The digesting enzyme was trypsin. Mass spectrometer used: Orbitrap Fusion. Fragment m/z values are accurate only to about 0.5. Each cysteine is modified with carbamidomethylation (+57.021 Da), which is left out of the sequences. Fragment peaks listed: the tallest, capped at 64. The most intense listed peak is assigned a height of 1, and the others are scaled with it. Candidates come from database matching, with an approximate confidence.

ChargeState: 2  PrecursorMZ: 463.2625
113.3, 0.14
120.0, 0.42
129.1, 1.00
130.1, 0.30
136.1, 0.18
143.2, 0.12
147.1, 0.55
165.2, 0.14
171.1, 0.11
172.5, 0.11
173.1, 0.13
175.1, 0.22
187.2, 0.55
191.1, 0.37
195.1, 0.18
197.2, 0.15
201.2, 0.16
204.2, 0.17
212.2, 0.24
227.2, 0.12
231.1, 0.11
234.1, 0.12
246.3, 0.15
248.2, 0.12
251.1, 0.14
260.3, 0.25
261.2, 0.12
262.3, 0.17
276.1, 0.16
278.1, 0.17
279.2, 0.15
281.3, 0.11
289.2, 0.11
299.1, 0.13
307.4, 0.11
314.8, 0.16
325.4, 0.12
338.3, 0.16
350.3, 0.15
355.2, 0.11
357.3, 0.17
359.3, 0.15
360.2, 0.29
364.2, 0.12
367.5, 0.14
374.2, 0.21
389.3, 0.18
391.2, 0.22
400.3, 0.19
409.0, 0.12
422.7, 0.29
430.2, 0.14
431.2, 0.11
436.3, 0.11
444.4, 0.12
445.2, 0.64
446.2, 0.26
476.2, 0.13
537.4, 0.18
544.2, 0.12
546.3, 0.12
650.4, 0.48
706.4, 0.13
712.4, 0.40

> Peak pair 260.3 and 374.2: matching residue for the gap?
Observed 113.9, residue mass 114.0, matched to asparagine (N).

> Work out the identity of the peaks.
- 120.0: a1
- 129.1: y1-H2O
- 136.1: immonium Y
- 147.1: y1
- 248.2: a2
- 260.3: y2
- 276.1: b2
- 374.2: y3
- 389.3: b3
- 537.4: y4
- 650.4: y5

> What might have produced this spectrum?
* M[Oxidation]KLYNLK, high, 99%

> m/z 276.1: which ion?
m/z 276.1 is labelled b2, which refers to the first 2 residues (MK), charge 1+.

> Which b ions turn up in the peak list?
b2 and b3.

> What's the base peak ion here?
The ion y1-H2O gives the peak at m/z 129.1; it corresponds to the last residue (K), charge 1+ after loss of water.

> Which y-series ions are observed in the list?
y1, y2, y3, y4 and y5.